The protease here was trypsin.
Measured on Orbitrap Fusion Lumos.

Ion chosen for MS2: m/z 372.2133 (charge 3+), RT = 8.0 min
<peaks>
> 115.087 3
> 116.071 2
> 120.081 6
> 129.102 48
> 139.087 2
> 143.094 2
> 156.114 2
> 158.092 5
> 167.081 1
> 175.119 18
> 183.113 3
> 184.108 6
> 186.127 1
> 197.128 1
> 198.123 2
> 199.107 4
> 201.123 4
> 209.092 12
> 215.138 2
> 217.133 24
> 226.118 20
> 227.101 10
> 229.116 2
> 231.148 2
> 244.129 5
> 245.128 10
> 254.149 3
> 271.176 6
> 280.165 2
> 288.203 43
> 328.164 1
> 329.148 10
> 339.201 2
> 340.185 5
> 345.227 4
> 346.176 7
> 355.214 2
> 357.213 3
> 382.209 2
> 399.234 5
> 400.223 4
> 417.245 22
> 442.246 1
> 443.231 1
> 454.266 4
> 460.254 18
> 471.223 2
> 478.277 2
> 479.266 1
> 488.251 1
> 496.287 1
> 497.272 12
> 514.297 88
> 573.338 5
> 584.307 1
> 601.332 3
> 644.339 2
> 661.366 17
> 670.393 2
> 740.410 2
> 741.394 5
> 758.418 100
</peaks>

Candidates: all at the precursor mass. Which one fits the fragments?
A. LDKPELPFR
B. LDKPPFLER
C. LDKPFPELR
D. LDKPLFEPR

C.

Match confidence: 0.99
Identified fragments:
  758.418 y6
  514.297 y4
  288.203 y2
  217.133 PF-CO internal
  417.245 y3
  175.119 y1
  661.366 y5
  209.092 PE-H2O internal
  497.272 y4-NH3
  227.101 PE internal
  245.128 PF internal
  120.081 immonium F
  271.176 y2-NH3
  340.185 b3-NH3
  244.129 DK internal
  573.338 a5
  158.092 y1-NH3
  399.234 y3-H2O
  741.394 y6-NH3
  199.107 PE-CO internal
  454.266 b4
  400.223 y3-NH3
  201.123 a2
  601.332 b5
  357.213 b3
  471.223 PFPE internal
  740.410 y6-H2O
  644.339 y5-NH3
  229.116 b2
  339.201 b3-H2O
  496.287 y4-H2O
  488.251 DKPF internal
  584.307 b5-NH3